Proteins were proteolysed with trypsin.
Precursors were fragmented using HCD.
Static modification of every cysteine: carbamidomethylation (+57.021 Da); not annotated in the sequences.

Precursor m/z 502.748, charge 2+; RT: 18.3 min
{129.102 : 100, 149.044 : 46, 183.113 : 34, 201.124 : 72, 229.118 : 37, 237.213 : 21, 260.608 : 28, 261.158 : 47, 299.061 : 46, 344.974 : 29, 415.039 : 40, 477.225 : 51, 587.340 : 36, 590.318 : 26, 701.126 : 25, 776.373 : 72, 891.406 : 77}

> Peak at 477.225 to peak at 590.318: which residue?
Peak-to-peak difference 113.093; matches leucine or isoleucine (L/I), residue mass 113.084.

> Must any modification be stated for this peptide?
Nope.

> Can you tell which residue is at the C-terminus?
It is lysine (K).

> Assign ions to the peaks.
{"y2 +NK": 261.16, "y4 +SE": 477.23, "y5 +I": 590.32, "y7 +AD": 776.37, "y8 +D": 891.41, "b2 +ID": 229.12, "y1-H2O": 129.10, "a2": 201.12}

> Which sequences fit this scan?
IDADISENK (very high)